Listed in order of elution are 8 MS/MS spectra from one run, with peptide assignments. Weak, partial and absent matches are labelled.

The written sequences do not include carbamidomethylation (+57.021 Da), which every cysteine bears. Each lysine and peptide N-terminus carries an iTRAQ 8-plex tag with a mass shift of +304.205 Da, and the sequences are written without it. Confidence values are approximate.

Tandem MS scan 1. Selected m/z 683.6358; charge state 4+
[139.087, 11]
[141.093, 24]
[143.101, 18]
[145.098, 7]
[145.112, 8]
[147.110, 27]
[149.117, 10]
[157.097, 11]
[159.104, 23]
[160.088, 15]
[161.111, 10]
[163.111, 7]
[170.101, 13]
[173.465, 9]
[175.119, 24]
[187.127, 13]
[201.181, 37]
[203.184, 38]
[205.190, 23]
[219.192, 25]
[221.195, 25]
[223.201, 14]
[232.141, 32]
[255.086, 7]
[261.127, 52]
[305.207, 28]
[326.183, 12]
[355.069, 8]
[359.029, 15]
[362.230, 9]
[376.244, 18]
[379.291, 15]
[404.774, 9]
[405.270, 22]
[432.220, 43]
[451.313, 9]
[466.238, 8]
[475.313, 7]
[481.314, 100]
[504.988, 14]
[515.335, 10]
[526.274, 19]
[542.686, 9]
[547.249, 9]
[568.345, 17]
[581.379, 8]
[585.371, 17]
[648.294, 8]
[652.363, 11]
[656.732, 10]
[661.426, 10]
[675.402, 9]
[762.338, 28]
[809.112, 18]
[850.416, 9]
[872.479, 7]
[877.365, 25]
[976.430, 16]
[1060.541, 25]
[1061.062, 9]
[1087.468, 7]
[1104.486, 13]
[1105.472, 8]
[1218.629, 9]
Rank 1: AKNGKTIQVDNTDAEGR selected as M+2 (0.65) or AKN(+0.98)GKTIQVDNTDAEGR selected as M+1 (0.30)
Deamidation and a 13C precursor both add about 1 Da.
Fragment annotation under the best match: 175.119: y1; 232.141: y2; 432.220: y4; 547.249: y5; 648.294: y6; 762.338: y7; 877.365: y8; 976.430: y9; 1104.486: y10; 376.244: b1; 404.774: b2++; 504.988: b6+++; 542.686: b7+++; 585.371: b8+++; 656.732: b10+++; 1087.468: y10-NH3

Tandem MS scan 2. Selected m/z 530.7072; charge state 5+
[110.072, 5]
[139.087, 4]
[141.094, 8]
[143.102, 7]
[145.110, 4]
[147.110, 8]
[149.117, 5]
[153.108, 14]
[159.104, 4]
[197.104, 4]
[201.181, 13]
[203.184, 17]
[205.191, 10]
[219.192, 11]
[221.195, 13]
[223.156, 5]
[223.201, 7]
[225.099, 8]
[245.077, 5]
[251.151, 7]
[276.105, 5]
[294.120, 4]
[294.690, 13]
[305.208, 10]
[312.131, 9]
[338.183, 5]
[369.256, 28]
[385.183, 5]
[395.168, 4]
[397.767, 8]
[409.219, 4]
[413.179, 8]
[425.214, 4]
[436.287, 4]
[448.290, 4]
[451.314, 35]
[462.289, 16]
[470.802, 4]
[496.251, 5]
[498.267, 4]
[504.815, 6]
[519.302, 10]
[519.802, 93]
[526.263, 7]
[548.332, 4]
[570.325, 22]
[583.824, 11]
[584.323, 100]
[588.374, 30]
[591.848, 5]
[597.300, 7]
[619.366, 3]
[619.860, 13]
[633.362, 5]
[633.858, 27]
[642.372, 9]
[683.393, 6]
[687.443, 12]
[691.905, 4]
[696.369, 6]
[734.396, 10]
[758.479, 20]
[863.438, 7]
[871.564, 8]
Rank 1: KGEDEVVTSSHLAVHK selected as M+1 (0.99)
Fragment annotation: 451.314: y1; 588.374: y2; 294.690: y2++; 687.443: y3; 758.479: y4; 871.564: y5; 436.287: y5++; 504.815: y6++; 548.332: y7++; 591.848: y8++; 642.372: y9++; 691.905: y10++; 369.256: b1++; 397.767: b2++; 462.289: b3++; 519.802: b4++; 584.323: b5++; 633.858: b6++; 683.393: b7++; 633.362: y9-H2O++; 197.104: internal SH-CO; 223.156: internal HL-CO; 225.099: internal SH; 245.077: internal ED; 251.151: internal HL; 294.120: internal SSH-H2O; 312.131: internal SSH; 338.183: internal SHL; 409.219: internal SHLA; 413.179: internal TSSH; 425.214: internal SSHL; 110.072: imm. H

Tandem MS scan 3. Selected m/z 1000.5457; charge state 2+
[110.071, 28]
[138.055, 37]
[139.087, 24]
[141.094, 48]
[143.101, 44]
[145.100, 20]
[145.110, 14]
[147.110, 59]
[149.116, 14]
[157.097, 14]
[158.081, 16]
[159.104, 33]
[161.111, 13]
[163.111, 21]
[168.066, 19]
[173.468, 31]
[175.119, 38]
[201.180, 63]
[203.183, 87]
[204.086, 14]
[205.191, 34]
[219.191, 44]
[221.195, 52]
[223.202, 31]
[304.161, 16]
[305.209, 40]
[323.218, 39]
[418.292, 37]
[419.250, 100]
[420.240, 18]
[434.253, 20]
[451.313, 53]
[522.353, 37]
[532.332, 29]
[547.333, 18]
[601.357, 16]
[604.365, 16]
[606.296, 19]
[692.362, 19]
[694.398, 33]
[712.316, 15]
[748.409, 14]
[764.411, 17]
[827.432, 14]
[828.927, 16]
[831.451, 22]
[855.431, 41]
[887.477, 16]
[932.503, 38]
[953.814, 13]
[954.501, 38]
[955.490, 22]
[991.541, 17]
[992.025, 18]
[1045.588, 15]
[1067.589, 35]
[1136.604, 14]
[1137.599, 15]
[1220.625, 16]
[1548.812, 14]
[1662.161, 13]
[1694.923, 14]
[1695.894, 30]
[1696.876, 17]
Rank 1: NICYVITHGDAK selected as M+1 (0.99)
Fragment annotation: 451.313: y1; 522.353: y2; 694.398: y4; 831.451: y5; 932.503: y6; 1045.588: y7; 419.250: b1; 532.332: b2; 692.362: b3; 855.431: b4; 954.501: b5; 1067.589: b6; 827.432: a4; 991.541: p-NH3++; 110.071: imm. H; 305.209: tag ion

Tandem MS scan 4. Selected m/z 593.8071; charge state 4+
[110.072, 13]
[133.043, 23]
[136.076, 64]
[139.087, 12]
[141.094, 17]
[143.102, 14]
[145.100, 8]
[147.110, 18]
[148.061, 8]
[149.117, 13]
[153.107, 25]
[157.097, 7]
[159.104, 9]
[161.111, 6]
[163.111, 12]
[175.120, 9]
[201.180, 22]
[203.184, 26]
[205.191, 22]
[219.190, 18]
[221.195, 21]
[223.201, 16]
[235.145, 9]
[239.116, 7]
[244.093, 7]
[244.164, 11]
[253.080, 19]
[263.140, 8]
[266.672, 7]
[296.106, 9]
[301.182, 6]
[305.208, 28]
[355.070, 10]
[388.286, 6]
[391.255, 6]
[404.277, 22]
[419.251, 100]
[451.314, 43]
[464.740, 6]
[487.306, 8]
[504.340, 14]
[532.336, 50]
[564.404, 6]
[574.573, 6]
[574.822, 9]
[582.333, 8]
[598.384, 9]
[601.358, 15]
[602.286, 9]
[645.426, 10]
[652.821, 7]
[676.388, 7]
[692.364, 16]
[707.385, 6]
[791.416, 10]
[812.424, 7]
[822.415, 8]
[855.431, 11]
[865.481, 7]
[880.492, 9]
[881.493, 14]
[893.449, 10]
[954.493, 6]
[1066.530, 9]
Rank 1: NICYVITHGDAKDQE selected as M+1 (0.99)
Fragment annotation: 148.061: y1; 1066.530: y7; 602.286: y8++; 652.821: y9++; 419.251: b1; 532.336: b2; 692.364: b3; 855.431: b4; 954.493: b5; 391.255: a1; 504.340: a2; 244.093: internal GDA; 676.388: internal KDQ; 110.072: imm. H; 133.043: imm. C(cam); 136.076: imm. Y

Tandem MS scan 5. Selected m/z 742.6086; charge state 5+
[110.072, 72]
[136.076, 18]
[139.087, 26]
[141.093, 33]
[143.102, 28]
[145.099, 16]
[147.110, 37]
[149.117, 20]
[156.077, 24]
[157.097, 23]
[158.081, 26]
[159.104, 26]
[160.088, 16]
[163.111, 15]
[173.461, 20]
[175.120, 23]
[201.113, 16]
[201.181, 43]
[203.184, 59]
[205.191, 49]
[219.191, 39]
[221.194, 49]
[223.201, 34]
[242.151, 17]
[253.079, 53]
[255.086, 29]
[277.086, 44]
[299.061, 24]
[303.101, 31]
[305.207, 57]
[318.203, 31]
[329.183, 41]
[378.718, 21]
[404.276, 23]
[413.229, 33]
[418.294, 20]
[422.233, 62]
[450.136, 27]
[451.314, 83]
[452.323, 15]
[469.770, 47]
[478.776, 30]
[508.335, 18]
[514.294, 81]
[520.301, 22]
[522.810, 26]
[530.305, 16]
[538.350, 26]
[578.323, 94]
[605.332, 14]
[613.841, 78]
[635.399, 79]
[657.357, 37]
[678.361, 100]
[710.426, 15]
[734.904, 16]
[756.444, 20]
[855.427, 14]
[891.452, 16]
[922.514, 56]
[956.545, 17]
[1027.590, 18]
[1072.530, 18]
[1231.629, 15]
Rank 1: GSAHVSLAQAELQSDVLDDKVEATPSK selected as M+1 (0.98)
Fragment annotation: 451.314: y1; 538.350: y2; 635.399: y3; 318.203: y3++; 520.301: b3; 657.357: b4; 329.183: b4++; 378.718: b5++; 422.233: b6++; 956.545: b7; 478.776: b7++; 1027.590: b8; 514.294: b8++; 578.323: b9++; 613.841: b10++; 678.361: b11++; 734.904: b12++; 413.229: b6-H2O++; 469.770: b7-H2O++; 605.332: b10-NH3++; 891.452: b15-NH3++; 242.151: internal LQ; 110.072: imm. H

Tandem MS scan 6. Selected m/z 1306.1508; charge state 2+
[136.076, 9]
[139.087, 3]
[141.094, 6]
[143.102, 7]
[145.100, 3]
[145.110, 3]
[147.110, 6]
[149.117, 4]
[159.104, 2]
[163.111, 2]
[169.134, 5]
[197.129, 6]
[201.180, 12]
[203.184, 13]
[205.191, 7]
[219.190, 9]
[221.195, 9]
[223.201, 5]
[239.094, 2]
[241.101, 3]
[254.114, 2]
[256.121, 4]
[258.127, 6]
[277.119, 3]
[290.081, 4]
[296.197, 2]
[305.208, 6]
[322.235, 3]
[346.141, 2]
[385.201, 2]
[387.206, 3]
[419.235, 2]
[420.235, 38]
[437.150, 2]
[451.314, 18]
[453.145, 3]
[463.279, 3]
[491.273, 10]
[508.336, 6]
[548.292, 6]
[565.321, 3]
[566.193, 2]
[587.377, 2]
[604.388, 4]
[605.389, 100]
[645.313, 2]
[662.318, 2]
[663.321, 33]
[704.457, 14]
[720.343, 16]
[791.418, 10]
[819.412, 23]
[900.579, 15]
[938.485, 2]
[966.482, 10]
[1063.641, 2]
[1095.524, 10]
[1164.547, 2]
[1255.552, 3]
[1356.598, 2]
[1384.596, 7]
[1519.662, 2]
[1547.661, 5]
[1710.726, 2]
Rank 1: DAGDGVFECEYYPVVPGK selected as M+1 (0.99)
Fragment annotation: 451.314: y1; 508.336: y2; 605.389: y3; 704.457: y4; 900.579: y6; 1063.641: y7; 420.235: b1; 491.273: b2; 548.292: b3; 663.321: b4; 720.343: b5; 819.412: b6; 966.482: b7; 1095.524: b8; 1255.552: b9; 1384.596: b10; 1547.661: b11; 1710.726: b12; 587.377: y3-H2O; 645.313: b4-H2O; 463.279: a2; 791.418: a6; 938.485: a7; 1356.598: a10; 1519.662: a11; 169.134: internal PV-CO; 197.129: internal PV; 277.119: internal FE; 290.081: internal EC; 296.197: internal PVV; 437.150: internal FEC; 453.145: internal CEY; 566.193: internal FECE; 136.076: imm. Y

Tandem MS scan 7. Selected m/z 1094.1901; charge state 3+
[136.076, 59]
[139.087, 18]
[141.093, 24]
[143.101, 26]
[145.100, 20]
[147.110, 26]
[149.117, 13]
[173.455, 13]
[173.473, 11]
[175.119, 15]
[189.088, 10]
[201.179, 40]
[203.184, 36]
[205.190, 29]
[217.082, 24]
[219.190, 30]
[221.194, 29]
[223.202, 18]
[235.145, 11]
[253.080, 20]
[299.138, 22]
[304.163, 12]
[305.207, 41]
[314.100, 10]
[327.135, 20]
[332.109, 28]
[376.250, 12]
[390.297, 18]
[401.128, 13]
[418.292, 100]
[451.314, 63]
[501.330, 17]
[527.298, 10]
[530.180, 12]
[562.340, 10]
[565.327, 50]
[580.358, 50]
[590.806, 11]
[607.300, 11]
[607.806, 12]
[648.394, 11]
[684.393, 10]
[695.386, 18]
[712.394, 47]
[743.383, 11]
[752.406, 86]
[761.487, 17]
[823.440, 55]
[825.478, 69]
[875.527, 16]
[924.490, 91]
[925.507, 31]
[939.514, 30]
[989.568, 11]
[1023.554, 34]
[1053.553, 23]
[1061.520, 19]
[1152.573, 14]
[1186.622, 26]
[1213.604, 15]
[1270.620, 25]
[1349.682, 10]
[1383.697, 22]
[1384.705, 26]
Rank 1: IM(+15.99)FINNCGLTDDSEYYVTAGDEK selected as M+1 (0.99)
Fragment annotation: 451.314: y1; 580.358: y2; 695.386: y3; 752.406: y4; 823.440: y5; 924.490: y6; 1023.554: y7; 1186.622: y8; 1349.682: y9; 418.292: b1; 565.327: b2; 712.394: b3; 825.478: b4; 939.514: b5; 1053.553: b6; 1213.604: b7; 1270.620: b8; 1383.697: b9; 562.340: y2-H2O; 501.330: b2-CH4SO; 648.394: b3-CH4SO; 875.527: b5-CH4SO; 989.568: b6-CH4SO; 390.297: a1; 684.393: a3; 217.082: internal TD; 332.109: internal TDD; 136.076: imm. Y; 1384.705: b9 isotope

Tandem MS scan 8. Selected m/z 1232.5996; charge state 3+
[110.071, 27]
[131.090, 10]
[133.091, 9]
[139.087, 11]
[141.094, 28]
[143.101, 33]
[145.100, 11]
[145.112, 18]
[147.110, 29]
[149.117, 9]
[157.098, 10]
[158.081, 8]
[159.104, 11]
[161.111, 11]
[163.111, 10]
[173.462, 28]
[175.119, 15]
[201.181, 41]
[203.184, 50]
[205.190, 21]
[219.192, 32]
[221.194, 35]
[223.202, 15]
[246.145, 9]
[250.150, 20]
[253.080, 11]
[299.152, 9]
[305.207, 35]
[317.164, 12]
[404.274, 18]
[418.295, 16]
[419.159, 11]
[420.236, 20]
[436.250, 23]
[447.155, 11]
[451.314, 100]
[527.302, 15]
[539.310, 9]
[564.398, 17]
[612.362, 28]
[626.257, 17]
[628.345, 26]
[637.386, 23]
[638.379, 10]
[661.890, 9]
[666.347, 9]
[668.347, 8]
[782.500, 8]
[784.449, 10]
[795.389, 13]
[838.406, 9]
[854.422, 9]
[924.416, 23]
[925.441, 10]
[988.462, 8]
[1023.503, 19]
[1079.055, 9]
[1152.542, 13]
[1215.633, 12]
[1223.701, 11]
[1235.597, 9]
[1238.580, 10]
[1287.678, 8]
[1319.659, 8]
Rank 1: MTEEEVETVLAGHEDSNGCINYEAFLK selected as M+2 (0.70) or MTEEEVETVLAGHEDSN(+0.98)GCINYEAFLK selected as M+1 (0.15)
Deamidation and a 13C precursor both add about 1 Da.
Fragment annotation under the best match: 451.314: y1; 564.398: y2; 782.500: y4; 436.250: b1; 666.347: b3; 795.389: b4; 924.416: b5; 1023.503: b6; 1152.542: b7; 1235.597: b8-H2O; 110.071: imm. H

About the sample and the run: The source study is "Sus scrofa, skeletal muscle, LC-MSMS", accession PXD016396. This sample is of Sus scrofa domesticus origin. Sample conditions: run type: fraction series; strain: Duroc x Landrace x Large White crossbred; material: longissimus dorsi skeletal muscle; multiplexed diets: control (1.31% lysine), lysine deficiency (0.83% lysine), lysine rescue, pooled reference; fraction: 10. The protease used was trypsin. Note that the data were acquired on Orbitrap Fusion with HCD fragmentation.